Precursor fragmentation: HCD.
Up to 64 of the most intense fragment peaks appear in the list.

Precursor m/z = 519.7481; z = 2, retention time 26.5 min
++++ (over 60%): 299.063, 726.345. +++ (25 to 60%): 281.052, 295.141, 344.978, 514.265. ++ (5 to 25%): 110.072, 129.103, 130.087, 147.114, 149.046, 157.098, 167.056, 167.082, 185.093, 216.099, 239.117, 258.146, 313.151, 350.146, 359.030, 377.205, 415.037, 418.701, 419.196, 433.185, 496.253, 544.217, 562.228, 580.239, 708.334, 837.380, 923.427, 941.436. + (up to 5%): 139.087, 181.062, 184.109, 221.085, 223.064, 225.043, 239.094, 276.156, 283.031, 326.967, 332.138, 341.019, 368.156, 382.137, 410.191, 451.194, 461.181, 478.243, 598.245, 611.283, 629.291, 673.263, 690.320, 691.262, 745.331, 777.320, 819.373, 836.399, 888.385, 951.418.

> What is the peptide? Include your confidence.
PSQPDHTEK [high]

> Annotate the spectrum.
immonium H = 110.07, y1-H2O = 129.10, y1-NH3 = 130.09, y1 = 147.11, a2 = 157.10, b2-H2O = 167.08, b2 = 185.09, internal-SQ = 216.10, internal-HT = 239.12, y2-H2O = 258.15, y2 = 276.16, b3-H2O = 295.14, b3 = 313.15, internal-PDH = 350.15, internal-HTE = 368.16, y3 = 377.21, y7-H2O²⁺ = 418.70, y7-NH3²⁺ = 419.20, internal-PDHT = 451.19, y4-H2O = 496.25, y4 = 514.27, internal-PDHTE = 580.24, y5-H2O = 611.28, y5 = 629.29, y6-H2O = 708.33, y6 = 726.35, b7-H2O = 745.33, y7-H2O = 836.40, y7-NH3 = 837.38, y8-H2O = 923.43, y8 = 941.44

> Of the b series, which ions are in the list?
b2 and b3.

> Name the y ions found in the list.
y1, y2, y3, y4, y5, y6 and y8.

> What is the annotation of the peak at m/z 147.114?
The m/z 147.114 peak is y1, meaning the last residue (K), charge 1+.